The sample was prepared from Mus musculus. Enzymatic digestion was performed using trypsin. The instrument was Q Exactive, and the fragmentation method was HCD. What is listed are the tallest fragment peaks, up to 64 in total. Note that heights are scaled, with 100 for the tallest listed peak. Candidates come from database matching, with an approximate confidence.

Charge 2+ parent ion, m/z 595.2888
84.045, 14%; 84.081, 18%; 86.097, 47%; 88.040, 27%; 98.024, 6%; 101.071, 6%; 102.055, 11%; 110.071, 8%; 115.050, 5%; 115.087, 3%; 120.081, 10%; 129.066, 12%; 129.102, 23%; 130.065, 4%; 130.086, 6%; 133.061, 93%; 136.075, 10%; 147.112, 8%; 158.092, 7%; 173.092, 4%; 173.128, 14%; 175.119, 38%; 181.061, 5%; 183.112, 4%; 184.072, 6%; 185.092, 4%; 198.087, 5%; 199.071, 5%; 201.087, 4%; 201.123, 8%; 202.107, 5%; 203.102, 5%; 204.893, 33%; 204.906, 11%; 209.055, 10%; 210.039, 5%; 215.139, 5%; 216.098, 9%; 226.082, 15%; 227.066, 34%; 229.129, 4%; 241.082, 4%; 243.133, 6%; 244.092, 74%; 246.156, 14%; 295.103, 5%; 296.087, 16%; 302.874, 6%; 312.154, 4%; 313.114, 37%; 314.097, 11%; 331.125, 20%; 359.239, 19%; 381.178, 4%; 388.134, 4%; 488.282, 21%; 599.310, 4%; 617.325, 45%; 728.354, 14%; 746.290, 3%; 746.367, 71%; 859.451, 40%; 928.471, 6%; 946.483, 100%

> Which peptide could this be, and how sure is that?
DQSLQ[Deamidated]EELAR - very high, 99%

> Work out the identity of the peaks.
84.05 Imm-E-H2O | 86.10 Imm-L/I | 88.04 a1 | 101.07 Imm-Q | 102.06 Imm-E | 158.09 y1-NH3 | 173.13 int. SL-CO | 175.12 y1 | 183.11 int. SL-H2O | 201.12 int. SL | 215.14 int. LQ[Deamidated]-CO | 216.10 a2 | 226.08 b2-H2O | 227.07 b2-NH3 | 229.13 y2-NH3 | 243.13 int. LQ[Deamidated] | 244.09 b2 | 246.16 y2 | 313.11 b3-H2O | 314.10 b3-NH3 | 331.13 b3 | 359.24 y3 | 388.13 int. Q[Deamidated]EE | 488.28 y4 | 599.31 y5-H2O | 617.33 y5 | 728.35 y6-H2O | 746.37 y6 | 859.45 y7 | 928.47 y8-H2O | 946.48 y8

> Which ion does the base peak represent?
The ion at m/z 946.483 is y8, corresponding to the last 8 residues (SLQEELAR), charge 1+.

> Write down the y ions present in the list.
y1, y2, y3, y4, y5, y6, y7 and y8.

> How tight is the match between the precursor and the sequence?
Calc. m/z 595.2884, error +0.7 ppm.